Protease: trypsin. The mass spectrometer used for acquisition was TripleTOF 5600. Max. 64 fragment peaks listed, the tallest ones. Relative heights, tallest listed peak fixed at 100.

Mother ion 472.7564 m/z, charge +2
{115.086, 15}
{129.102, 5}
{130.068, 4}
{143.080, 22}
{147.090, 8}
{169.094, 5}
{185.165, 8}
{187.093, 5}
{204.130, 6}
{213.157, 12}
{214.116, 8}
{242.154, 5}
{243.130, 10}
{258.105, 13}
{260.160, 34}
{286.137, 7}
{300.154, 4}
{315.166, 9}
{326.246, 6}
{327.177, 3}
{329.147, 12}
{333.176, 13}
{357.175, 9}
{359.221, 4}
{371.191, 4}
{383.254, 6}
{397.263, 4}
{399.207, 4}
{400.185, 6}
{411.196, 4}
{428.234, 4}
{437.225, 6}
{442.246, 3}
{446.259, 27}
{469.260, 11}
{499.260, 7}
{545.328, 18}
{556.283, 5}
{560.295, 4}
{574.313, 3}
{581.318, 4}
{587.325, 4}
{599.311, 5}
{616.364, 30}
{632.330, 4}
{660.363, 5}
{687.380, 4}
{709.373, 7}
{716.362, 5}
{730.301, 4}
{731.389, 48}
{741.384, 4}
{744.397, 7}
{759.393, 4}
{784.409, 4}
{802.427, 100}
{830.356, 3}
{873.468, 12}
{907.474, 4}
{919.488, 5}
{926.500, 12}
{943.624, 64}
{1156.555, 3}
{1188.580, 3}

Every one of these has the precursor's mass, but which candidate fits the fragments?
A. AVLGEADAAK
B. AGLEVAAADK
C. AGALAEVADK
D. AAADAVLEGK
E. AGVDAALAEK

Option D, AAADAVLEGK. Matched b and y fragment ions: 1 for A, 5 for B, 3 for C, 13 for D and 1 for E.

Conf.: 0.99
Explained peaks: y8 = 802.427; y7 = 731.389; y6 = 616.364; y4 = 446.259; b2 = 143.080; y5 = 545.328; a2 = 115.086; y3 = 333.176; int(VL) = 213.157; b4 = 329.147; y9 = 873.468; y3-18 = 315.166; int(ADAV) = 357.175; b3 = 214.116; int(VL-28) = 185.165; int(DAV) = 286.137; b6 = 499.260; b5 = 400.185; y1-18 = 129.102; y8-18 = 784.409; b8 = 741.384; y9-18^2 = 428.234; int(LEG) = 300.154